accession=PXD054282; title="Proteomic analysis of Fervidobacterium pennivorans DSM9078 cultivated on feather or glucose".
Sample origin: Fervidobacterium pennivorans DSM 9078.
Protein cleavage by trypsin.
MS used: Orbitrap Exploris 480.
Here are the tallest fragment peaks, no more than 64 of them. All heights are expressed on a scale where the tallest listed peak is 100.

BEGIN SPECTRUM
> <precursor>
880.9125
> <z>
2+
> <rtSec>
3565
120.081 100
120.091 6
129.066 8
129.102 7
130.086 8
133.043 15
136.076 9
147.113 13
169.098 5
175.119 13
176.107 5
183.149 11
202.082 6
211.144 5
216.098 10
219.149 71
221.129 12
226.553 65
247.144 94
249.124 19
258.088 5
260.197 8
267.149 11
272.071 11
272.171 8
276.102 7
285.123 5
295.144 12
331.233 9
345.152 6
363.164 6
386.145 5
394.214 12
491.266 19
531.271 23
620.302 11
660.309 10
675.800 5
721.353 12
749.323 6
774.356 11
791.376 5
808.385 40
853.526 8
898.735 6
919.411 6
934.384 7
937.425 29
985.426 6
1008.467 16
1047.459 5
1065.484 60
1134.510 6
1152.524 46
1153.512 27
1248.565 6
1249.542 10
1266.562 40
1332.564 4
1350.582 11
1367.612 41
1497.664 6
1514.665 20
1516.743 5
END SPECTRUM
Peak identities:
147.113 y1
260.197 y2
331.233 y3
491.266 y4
620.302 y5
721.353 y6
808.385 y7
937.425 y8
1008.467 y9
1065.484 y10
1152.524 y11
1266.562 y12
1367.612 y13
1514.665 y14
247.144 b2
394.214 b3
129.102 y1-H2O
130.086 y1-NH3
919.411 y8-H2O
1134.510 y11-H2O
1248.565 y12-H2O
1249.542 y12-NH3
1350.582 y13-NH3
675.800 y13-NH3++
1497.664 y14-NH3
749.323 y14-NH3++
219.149 a2
129.066 int(GA)
202.082 int(NS)
216.098 int(TN)
221.129 int(FT-CO)
249.124 int(FT)
267.149 int(FF-CO)
295.144 int(FF)
363.164 int(FTN)
120.081 imm(F)
133.043 imm(C(cam))
Match: VFFTNSGAESTEC[Carbamidomethyl]ALK
Est. probability: 99%
Close rivals: none
Mods: carbamidomethylation on C13
Chemical formula: C76H117N19O27S
Monoisotopic mass: 1759.8087 Da
Mass error: +1.0 ppm
Matched intensity: 74%
Bonds covered: 14 of 15
Protein: Ornithine/acetylornithine aminotransferase (Ferpe_0315, H9UAB3)
Residues: 96-111
Taxon: Fervidobacterium pennivorans
Observed mass: 1759.810 Da